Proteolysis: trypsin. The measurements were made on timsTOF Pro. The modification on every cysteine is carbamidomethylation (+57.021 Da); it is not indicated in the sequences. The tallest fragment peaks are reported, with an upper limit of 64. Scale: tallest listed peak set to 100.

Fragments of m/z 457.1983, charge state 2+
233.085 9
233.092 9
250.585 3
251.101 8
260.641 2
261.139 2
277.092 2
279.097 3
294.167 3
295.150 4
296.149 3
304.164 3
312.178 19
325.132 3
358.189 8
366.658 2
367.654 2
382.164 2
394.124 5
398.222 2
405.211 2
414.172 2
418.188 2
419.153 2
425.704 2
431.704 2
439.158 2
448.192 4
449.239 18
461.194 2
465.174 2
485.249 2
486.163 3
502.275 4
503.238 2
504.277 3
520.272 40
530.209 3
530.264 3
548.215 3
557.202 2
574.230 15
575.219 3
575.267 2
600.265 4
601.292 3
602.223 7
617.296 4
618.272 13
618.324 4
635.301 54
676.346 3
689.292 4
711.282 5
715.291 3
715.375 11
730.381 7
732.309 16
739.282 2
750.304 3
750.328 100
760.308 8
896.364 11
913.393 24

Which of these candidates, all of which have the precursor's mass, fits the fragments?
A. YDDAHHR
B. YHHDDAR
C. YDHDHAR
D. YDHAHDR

A

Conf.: 0.99
Labelled peaks: a2+ 251.101, y4++ 260.641, b2+ 279.097, y2-H2O+ 294.167, y2-NH3+ 295.150, y2+ 312.178, y6-H2O++ 366.658, b3+ 394.124, internal DDAH 439.158, precursor-H2O++ 448.192, y3+ 449.239, y4-NH3+ 503.238, y4+ 520.272, a5+ 574.230, b5+ 602.223, y5-H2O+ 617.296, y5-NH3+ 618.272, y5+ 635.301, a6+ 711.282, y6-H2O+ 732.309, b6+ 739.282, y6+ 750.328, precursor+ 913.393